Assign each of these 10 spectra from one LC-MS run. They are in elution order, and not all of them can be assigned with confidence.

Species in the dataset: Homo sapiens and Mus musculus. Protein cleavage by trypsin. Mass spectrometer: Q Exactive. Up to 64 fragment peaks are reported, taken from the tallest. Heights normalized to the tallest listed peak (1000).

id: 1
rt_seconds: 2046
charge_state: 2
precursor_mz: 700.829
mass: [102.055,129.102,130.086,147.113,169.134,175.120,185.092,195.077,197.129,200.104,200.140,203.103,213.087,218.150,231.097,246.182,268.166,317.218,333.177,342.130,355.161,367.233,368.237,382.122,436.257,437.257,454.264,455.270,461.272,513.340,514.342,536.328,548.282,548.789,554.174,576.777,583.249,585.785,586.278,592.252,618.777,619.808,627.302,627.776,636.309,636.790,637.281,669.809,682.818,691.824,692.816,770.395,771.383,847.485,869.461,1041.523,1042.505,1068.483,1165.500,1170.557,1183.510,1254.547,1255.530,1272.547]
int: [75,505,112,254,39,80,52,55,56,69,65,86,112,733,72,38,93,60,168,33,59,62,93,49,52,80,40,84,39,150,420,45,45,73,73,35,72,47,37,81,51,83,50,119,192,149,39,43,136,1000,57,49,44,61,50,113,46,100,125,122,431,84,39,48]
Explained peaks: y1 +K (147.11); y2 +A (218.15); y3 +D (333.18); y4 +K (461.27); y8 (847.49); y10 +GD[Cation:Na] (1041.52); y11 +E (1170.56); y11 2+ (585.79); y12 2+ +T (636.31); b2 +ET (231.10); b5 +EGD[Cation:Na] (554.17); b10 (1068.48); b11 +D (1183.51); b12 +A (1254.55); b12 2+ (627.78); y1-H2O (129.10); y1-NH3 (130.09); y2-H2O (200.14); y11-H2O 2+ (576.78); y12-H2O 2+ (627.30); b2-H2O (213.09); b3-H2O (342.13); b11-H2O (1165.50); b11-H2O 2+ (583.25); b12-H2O 2+ (618.78); a1 (102.06); a2 (203.10); precursor-H2O 2+ (691.82)
Suggested sequence: ETEGDVTSVKDAK plus a sodium ion in place of a proton (+21.982 Da), site not determined, 90%

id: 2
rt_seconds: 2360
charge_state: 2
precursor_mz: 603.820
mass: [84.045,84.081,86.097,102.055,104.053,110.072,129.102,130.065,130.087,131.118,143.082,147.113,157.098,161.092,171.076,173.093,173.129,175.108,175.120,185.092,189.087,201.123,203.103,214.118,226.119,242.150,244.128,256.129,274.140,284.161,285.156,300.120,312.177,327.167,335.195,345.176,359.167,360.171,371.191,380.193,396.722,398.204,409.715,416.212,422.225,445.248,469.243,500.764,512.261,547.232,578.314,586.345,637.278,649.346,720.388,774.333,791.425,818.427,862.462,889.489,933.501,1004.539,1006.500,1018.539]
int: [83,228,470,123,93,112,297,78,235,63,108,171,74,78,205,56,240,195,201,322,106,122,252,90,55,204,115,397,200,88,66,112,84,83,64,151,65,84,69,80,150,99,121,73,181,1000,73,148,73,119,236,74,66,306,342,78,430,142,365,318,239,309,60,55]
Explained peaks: y1 +K (147.11); y3 +ST (335.20); y4 +S (422.23); y6 +GV (578.31); y7 +A (649.35); y8 +A (720.39); y9 +A (791.43); y10 +A (862.46); y11 +A (933.50); y12 +A (1004.54); b2 +TT (203.10); b3 +A (274.14); b4 +A (345.18); b5 +A (416.21); y1-H2O (129.10); y1-NH3 (130.09); b2-H2O (185.09); b3-H2O (256.13); b4-H2O (327.17); b5-H2O (398.20); b6-H2O (469.24); a2 (175.11); int(AA) (143.08); int(GV) (157.10); int(ST-CO) (161.09); int(ST-H2O) (171.08); int(TA) (173.09); int(ST) (189.09); int(AAA) (214.12); int(TAA-H2O) (226.12); int(TAA) (244.13); int(AAAA) (285.16); immonium K-NH3 (84.08)
Suggested sequence: TTAAAAAAGVSSTK, 99%
Matched intensity: 57% | Backbone bonds with an ion: 10 of 13 | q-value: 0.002 | Species: Homo sapiens

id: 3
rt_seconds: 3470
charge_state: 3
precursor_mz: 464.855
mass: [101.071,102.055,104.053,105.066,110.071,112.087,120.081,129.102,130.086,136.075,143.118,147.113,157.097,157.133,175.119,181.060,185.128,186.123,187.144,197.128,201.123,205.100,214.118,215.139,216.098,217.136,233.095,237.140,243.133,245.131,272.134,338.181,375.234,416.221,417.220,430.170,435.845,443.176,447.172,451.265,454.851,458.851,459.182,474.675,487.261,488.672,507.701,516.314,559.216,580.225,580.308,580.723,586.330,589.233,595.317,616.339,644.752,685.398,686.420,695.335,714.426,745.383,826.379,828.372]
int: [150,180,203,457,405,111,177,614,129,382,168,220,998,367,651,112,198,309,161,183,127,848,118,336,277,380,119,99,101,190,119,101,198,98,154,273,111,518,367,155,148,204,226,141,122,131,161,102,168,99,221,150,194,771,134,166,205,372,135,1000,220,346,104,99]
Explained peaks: no assignments
Suggested sequence: not identified

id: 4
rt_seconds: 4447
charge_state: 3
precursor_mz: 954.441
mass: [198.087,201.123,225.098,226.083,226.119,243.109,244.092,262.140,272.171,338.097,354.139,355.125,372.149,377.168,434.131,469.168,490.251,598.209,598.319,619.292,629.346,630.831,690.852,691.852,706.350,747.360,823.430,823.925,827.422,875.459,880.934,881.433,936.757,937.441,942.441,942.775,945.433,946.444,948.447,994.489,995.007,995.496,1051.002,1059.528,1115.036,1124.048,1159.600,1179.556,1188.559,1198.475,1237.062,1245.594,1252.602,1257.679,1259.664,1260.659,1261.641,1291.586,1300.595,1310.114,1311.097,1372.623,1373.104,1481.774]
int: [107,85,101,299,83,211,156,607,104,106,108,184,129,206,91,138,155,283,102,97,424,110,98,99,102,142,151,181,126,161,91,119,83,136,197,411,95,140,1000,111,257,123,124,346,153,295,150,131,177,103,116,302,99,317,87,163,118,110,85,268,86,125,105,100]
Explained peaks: y2 +DK (262.14); y3 +D (377.17); y4 +L (490.25); y5 +E (619.29); y6 +Q (747.36); y7 +K (875.46); y10 +GNL (1159.60); y11 +T (1260.66); y11 2+ (630.83); y14 2+ +KEQ (823.43); y15 2+ +D (880.93); y17 2+ +N[Deamidated]L (995.01); y18 2+ +E (1059.53); y19 2+ +E (1124.05); y20 2+ +E (1188.56); y21 2+ +N (1245.59); y22 2+ +E (1310.11); b2 +QN (243.11); b3 +E (372.15); b22 2+ (1300.60); y18-NH3 2+ (1051.00); y19-H2O 2+ (1115.04); y20-H2O 2+ (1179.56); y21-NH3 2+ (1237.06); b2-H2O (225.10); b2-NH3 (226.08); b3-H2O (354.14); b3-NH3 (355.13); b4-NH3 (469.17); b5-NH3 (598.21); b10-H2O (1198.48); b22-H2O 2+ (1291.59); precursor-H2O 3+ (948.45); y14 2+ iso1 (823.93); y15 2+ iso1 (881.43)
Suggested sequence: QNENEEEN[Deamidated]LDKEQTGNLKQELDDK, 70%; or QNENEEENLDKEQ[Deamidated]TGNLKQELDDK, 25%
Species: Homo sapiens

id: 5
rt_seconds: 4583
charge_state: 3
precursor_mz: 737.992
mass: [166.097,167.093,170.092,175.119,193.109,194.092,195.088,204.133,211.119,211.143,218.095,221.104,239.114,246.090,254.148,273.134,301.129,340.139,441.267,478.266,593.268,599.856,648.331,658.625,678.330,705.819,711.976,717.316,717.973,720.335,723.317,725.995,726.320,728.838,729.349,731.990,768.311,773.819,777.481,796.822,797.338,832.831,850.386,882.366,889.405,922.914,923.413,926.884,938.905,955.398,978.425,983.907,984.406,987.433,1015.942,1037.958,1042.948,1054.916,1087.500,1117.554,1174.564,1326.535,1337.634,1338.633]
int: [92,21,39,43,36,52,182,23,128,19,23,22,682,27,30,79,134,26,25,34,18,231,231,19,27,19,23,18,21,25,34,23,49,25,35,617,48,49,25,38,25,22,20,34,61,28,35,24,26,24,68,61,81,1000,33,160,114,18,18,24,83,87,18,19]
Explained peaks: y5 (648.33); y7 +SD (850.39); y12 2+ (768.31); y13 2+ +E (832.83); y14 2+ +V (882.37); y15 2+ +L (938.91); y16 2+ +P (987.43); y16 3+ (658.63); y17 2+ +T (1037.96); b2 +HT (239.11); y16-H2O 2+ (978.43); b2-H2O (221.10); b13-H2O 2+ (773.82); a2 (211.12); precursor-H2O 3+ (731.99); int(PL) (211.14)
Suggested sequence: HTPLVEFEEEESDKRESE, carrying a sodium ion in place of a proton (+21.982 Da) at an undetermined site, 40%

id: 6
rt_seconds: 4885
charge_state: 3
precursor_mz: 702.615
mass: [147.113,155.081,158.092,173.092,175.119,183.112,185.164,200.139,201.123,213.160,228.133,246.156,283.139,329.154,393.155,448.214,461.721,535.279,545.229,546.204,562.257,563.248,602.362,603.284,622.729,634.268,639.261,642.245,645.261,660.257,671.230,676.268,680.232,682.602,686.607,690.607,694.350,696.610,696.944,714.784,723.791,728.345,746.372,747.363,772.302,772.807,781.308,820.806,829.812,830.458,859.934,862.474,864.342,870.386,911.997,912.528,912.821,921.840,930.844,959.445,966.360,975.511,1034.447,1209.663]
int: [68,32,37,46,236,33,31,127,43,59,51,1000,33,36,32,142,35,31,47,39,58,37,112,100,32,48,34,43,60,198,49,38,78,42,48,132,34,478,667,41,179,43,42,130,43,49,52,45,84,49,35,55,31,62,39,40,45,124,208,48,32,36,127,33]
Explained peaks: y1 +R (175.12); y2 +A (246.16); y4 +SD (448.21); y5 +D (563.25); y6 +A (634.27); y7 +L (747.36); y13 2+ (723.79); y14 2+ +D (781.31); y17 3+ +RSE (645.26); b3 +GDR (329.15); b5 +SE (545.23); b6 +D (660.26); b8 +FG (864.34); b11 2+ +VNE[Cation:Ca] (622.73); b12 2+ +D (680.23); b14 2+ +LA (772.30); b15 2+ +D (829.81); b17 2+ +SD (930.84); b18 2+ +A (966.36); y1-NH3 (158.09); y13-H2O 2+ (714.78); b6-H2O (642.25); b12-H2O 2+ (671.23); b15-H2O 2+ (820.81); b17-H2O 2+ (921.84); precursor-H2O 3+ (696.61); precursor-NH3 3+ (696.94); b14 2+ iso1 (772.81)
Suggested sequence: GDRSEDFGVNEDLADSDAR plus a calcium ion in place of two protons (+37.947 Da), site not determined, 90%
Species: Homo sapiens

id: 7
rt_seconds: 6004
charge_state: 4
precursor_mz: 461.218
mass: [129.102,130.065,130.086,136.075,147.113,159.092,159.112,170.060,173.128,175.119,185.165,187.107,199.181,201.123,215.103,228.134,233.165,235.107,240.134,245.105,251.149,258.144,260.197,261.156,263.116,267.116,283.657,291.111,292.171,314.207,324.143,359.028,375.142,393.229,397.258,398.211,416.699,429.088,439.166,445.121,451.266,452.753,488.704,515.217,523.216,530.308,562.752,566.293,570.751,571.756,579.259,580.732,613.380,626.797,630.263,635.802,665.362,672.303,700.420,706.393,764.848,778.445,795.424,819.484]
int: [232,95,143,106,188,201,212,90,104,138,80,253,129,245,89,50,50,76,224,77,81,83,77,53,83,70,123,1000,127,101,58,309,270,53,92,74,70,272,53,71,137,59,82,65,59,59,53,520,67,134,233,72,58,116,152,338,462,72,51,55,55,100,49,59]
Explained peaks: y1 +K (147.11); y2 +L (260.20); y3 +H (397.26); y4 2+ +W (292.17); y6 +PD (795.42); y6 2+ (398.21); y11 2+ (672.30); y13 2+ +NA (764.85); b2 +VD (215.10); y1-H2O (129.10); y1-NH3 (130.09); y4-NH3 2+ (283.66); a2 (187.11); immonium W (159.09)
Suggested sequence: VDVNAPDVQAPDWHLK + a calcium ion in place of two protons (+37.947 Da) (site open), 90%
Species: Homo sapiens

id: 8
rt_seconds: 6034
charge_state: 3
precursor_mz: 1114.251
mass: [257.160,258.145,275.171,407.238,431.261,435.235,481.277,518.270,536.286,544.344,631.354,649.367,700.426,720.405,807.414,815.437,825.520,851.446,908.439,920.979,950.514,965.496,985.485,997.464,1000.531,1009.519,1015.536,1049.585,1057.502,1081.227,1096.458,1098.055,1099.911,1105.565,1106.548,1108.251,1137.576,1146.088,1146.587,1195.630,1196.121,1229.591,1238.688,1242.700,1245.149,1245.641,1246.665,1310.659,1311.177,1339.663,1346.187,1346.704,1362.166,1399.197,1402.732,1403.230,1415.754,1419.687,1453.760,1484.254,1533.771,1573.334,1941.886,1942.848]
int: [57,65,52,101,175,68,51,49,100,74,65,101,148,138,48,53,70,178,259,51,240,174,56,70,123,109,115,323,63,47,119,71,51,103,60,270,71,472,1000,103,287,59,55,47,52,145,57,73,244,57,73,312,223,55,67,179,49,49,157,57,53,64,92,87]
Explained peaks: y2 +QK (275.17); y4 +GV (431.26); y5 +L (544.34); y8 +PAL (825.52); y17 2+ (920.98); y18 2+ +E (985.49); y20 2+ +PQ (1098.06); y21 2+ +P (1146.59); y22 2+ +V (1196.12); y23 2+ +V (1245.64); y24 2+ +M (1311.18); y25 2+ +A (1346.70); y26 2+ +L (1403.23); y27 2+ +T (1453.76); y30 3+ +PTH (1081.23); b4 (435.24); b5 +T (536.29); b6 +L (649.37); b7 +A (720.41); b8 +M (851.45); b9 +V (950.51); b10 +V (1049.59); b26 2+ (1399.20); b28 2+ +LG (1484.25); b29 2+ +V (1533.77); y2-H2O (257.16); y2-NH3 (258.15); y21-H2O 2+ (1137.58); b5-H2O (518.27); b6-H2O (631.35); a4 (407.24); precursor-H2O 3+ (1108.25)
Suggested sequence: VPTHTLAMVVPPQEPDRTSQEN[Deamidated]SPALLGVQK, 80%; or VPTHTLAMVVPPQEPDRTSQ[Deamidated]ENSPALLGVQK, 15%
Species: Homo sapiens

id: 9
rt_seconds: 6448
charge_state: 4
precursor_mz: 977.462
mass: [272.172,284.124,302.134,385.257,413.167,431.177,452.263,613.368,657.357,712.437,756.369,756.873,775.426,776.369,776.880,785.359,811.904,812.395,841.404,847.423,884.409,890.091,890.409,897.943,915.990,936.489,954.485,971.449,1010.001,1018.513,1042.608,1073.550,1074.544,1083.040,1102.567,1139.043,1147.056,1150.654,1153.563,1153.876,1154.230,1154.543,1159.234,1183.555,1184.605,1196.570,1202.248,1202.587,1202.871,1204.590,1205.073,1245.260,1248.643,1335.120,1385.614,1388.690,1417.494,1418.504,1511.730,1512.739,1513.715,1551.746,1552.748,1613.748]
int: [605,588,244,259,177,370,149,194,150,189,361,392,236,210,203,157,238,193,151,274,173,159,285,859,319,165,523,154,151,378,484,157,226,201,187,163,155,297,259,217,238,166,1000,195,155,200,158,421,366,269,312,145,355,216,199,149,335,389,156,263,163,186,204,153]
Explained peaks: y4 (452.26); y8 (936.49); y9 +H (1073.55); y10 +E (1202.59); y12 +SV (1388.69); y13 +Y (1551.75); y13 2+ (776.37); y14 2+ +A (811.90); y15 2+ +A (847.42); y16 2+ +T (897.94); y17 2+ +I (954.49); y18 2+ +Q (1018.51); y19 2+ +E (1083.04); y20 2+ +Q (1147.06); y21 2+ +D (1204.59); y31 3+ (1159.23); y32 3+ +E (1202.25); y33 3+ +E (1245.26); b3 +ATE (302.13); b4 +E (431.18); b13 (1385.61); b15 +LD (1613.75); y18-NH3 2+ (1010.00); b3-H2O (284.12); b4-H2O (413.17); y9 iso1 (1074.54); y13 iso1 (1552.75)
Suggested sequence: ATEEPEDVRSEAALDQEQITAAYSVEHNQLEAHPK selected as M+1, 40%; or ATEEPEDVRSEAALDQ[Deamidated]EQITAAYSVEHNQLEAHPK, 35%; or ATEEPEDVR[Deamidated]SEAALDQEQITAAYSVEHNQLEAHPK, 10%
Species: Homo sapiens

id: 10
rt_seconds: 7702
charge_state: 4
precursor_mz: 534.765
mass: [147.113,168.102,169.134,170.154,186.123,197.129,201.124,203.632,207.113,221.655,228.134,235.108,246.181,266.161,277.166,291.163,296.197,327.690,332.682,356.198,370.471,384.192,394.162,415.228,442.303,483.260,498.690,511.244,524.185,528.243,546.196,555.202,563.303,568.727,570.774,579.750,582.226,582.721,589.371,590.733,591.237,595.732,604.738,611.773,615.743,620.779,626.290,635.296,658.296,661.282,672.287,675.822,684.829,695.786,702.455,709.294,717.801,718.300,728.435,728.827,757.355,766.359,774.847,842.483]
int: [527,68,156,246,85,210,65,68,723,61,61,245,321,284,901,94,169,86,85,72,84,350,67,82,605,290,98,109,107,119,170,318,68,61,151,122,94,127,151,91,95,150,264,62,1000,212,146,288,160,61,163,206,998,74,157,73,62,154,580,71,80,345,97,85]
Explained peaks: y1 +K (147.11); y2 +V (246.18); y4 +PV (442.30); y4 2+ (221.66); y5 +F (589.37); y6 +I (702.46); b2 +HK (266.16); b5 2+ +PAF (291.16); b12 2+ (717.80); b6-H2O 2+ (332.68)
Suggested sequence: HKPAFTEEDVLNIFPVVK plus an iron(III) ion in place of three protons (+52.911 Da), site not determined, 40%